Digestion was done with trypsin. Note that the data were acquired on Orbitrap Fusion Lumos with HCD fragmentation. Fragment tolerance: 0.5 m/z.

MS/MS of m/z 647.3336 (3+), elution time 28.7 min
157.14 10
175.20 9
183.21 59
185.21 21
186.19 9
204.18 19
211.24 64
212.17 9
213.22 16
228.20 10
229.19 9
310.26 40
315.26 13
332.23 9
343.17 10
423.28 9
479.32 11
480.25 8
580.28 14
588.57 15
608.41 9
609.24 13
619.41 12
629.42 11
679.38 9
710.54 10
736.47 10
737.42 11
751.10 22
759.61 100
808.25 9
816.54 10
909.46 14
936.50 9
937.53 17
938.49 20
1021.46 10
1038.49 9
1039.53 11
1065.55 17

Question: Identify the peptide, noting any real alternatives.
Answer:
1. PLVIPMNHETEVTFQGK | 99%

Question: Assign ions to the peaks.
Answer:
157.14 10 none
175.20 9 none
183.21 59 a2+
185.21 21 none
186.19 9 none
204.18 19 y2+
211.24 64 b2+
212.17 9 none
213.22 16 none
228.20 10 none
229.19 9 none
310.26 40 b3+
315.26 13 none
332.23 9 y3+
343.17 10 none
423.28 9 b4+
479.32 11 y4+
480.25 8 none
580.28 14 y5+
588.57 15 y10++
608.41 9 none
609.24 13 none
619.41 12 none
629.42 11 none
679.38 9 y6+
710.54 10 none
736.47 10 none
737.42 11 none
751.10 22 none
759.61 100 y13++
808.25 9 none
816.54 10 none
909.46 14 y8+
936.50 9 none
937.53 17 none
938.49 20 none
1021.46 10 none
1038.49 9 y9+
1039.53 11 none
1065.55 17 none